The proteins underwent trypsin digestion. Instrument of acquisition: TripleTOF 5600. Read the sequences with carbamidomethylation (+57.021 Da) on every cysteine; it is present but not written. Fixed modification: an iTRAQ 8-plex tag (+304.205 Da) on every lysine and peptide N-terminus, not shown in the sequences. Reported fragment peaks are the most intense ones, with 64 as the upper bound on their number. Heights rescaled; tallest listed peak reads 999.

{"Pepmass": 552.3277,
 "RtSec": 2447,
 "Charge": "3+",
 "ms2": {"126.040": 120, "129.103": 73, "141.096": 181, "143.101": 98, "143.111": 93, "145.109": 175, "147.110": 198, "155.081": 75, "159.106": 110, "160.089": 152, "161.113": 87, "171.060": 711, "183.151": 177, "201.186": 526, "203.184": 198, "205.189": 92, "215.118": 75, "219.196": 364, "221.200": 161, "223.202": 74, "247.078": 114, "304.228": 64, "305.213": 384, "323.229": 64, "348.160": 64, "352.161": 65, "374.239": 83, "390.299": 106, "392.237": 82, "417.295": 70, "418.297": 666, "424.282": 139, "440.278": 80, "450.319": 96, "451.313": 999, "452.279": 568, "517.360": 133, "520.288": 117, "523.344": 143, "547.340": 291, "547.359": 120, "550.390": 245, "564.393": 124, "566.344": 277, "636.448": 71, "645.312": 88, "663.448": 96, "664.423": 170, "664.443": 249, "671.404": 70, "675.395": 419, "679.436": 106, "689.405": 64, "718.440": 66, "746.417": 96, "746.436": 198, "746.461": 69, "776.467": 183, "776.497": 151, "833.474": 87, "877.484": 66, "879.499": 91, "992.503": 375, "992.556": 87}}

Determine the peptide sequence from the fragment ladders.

The precursor appears at m/z 552.3277 with charge 3+; its neutral mass is 1653.961 Da.

Reading the b ions from the N-terminus, with a proton (1.007) as the start:
b1 418.297: +417.290 = L/I with the terminal +304.21
b2 547.340: +129.043 = E
b3 675.395: +128.055 = Q
b4 746.436: +71.041 = A
b5 877.484: +131.048 = M
b6 992.503: +115.019 = D
Between the last b ion and the whole peptide (MH+ - H2O): 644.45 = an unread stretch

Result: LEQAMD(644.45 Da), incomplete where a mass is shown. Any L could be I.

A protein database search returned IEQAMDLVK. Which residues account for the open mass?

644.45 Da is LVK(+304.21), whose residues add up to 644.453.
Its calculated mass is 1653.959 Da, and the precursor gives 1653.961.

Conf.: very strong, 99%
Matched peaks: 305.213 cleaved tag | 390.299 a1 | 418.297 b1 | 451.313 y1 | 547.340 b2 | 550.390 y2 | 675.395 b3 | 718.440 a4 | 746.436 b4 | 877.484 b5 | 992.503 b6